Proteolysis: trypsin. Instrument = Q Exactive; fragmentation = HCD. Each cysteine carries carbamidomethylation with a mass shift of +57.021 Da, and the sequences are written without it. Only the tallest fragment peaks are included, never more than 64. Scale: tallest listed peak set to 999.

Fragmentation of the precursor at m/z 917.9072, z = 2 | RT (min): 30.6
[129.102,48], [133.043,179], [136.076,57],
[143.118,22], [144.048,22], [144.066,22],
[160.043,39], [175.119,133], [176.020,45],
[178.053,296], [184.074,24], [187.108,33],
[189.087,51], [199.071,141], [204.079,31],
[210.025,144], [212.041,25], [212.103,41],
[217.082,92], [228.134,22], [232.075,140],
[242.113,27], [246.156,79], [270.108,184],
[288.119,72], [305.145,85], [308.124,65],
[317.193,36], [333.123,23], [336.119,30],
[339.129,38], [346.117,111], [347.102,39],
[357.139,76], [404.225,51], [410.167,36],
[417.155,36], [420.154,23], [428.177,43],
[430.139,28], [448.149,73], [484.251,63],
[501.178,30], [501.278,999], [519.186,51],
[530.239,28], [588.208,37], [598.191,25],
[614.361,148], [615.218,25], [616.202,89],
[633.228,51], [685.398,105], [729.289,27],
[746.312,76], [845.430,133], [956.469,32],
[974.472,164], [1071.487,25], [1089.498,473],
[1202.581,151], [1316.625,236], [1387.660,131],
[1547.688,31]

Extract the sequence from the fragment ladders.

The precursor's neutral mass is 1833.800 Da, given m/z 917.9072 and charge 2+.

y ladder from the C-terminus, baseline water + proton = 19.018:
y1 175.119: +156.101 = R
y2 246.156: +71.037 = A
y3 317.193: +71.037 = A
y4 404.225: +87.032 = S
y5 501.278: +97.053 = P
y6 614.361: +113.083 = L/I
y7 685.398: +71.037 = A
y8 845.430: +160.032 = C(+57.02)
y9 974.472: +129.042 = E
y10 1089.498: +115.026 = D
y11 1202.581: +113.083 = L/I
y12 1316.625: +114.044 = N
y13 1387.660: +71.035 = A
y14 1547.688: +160.028 = C(+57.02)
Final y -> MH+: 287.12 = perhaps T + W (order unknown)

The b series goes from the N-terminus, and its starting value is a proton (1.007):
b2 217.082: +216.075 = perhaps D + T, or E + S (order unknown)
b3 288.119: +71.037 = A
b4 448.149: +160.030 = C(+57.02)
b5 519.186: +71.037 = A
b6 633.228: +114.042 = N
b7 746.312: +113.084 = L/I

That gives <gap 216.075>ACANLDECALPSAAR; these steps do not settle the rest. L = Leu or Ile.

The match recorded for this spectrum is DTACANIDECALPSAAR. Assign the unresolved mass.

DT weighs 216.075, for the gap of 216.075.
Calculated mass 1833.799 Da; observed 1833.800 Da.

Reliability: secure, 99%
Fragment annotation:
133.043,imm C(cam)
175.119,y1
189.087,a2
199.071,b2-H2O
204.079,AC-CO internal
217.082,b2
228.134,NI internal
232.075,AC internal
246.156,y2
270.108,b3-H2O
288.119,b3
317.193,y3
333.123,TAC internal
346.117,CAN internal
404.225,y4
417.155,ACAN internal
420.154,a4
430.139,b4-H2O
448.149,b4
484.251,y5-NH3
501.178,b5-H2O
501.278,y5
519.186,b5
614.361,y6
615.218,b6-H2O
616.202,b6-NH3
633.228,b6
685.398,y7
729.289,b7-NH3
746.312,b7
845.430,y8
956.469,y9-H2O
974.472,y9
1071.487,y10-H2O
1089.498,y10
1202.581,y11
1316.625,y12
1387.660,y13
1547.688,y14